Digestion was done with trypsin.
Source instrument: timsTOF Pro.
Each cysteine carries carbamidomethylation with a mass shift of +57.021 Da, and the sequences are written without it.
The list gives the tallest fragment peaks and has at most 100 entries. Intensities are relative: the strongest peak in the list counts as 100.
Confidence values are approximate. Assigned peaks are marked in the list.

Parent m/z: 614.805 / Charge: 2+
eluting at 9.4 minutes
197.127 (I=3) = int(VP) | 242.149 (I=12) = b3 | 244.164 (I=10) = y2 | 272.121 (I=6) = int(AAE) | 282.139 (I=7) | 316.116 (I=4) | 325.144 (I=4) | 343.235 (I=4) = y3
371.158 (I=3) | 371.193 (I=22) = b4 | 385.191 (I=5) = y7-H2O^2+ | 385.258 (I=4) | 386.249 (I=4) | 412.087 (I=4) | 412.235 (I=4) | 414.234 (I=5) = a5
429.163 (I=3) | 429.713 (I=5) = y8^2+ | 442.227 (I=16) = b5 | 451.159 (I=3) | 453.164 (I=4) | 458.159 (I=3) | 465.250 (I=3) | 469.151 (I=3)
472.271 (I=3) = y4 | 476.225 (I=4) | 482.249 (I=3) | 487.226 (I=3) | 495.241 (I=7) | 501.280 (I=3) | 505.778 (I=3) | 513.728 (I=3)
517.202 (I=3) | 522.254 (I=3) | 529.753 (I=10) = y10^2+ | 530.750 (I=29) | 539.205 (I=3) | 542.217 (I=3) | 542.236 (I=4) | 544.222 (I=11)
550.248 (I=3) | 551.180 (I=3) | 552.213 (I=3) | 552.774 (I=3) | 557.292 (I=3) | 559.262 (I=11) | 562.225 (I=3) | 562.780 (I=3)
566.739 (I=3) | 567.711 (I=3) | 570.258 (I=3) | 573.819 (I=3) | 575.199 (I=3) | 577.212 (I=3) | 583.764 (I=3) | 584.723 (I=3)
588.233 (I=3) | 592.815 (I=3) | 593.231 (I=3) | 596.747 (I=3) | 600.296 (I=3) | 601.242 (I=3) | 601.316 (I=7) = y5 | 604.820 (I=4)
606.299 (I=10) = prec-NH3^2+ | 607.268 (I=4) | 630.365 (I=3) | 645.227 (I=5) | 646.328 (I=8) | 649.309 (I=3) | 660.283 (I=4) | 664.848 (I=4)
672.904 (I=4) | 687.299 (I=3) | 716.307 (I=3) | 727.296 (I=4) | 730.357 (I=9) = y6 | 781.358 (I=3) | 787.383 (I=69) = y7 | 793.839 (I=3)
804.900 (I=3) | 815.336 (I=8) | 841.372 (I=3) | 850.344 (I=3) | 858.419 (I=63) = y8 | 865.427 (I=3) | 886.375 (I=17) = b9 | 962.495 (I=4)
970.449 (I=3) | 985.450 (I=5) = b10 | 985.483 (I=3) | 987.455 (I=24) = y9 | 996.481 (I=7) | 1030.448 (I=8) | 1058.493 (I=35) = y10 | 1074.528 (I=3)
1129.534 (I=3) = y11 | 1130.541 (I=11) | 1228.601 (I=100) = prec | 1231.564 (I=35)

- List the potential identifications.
  1) VAAEAGEEEVPK (confident)

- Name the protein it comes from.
  Ion transport 2 domain protein (Amuc_0236, B2UMD0), residues 245 to 256.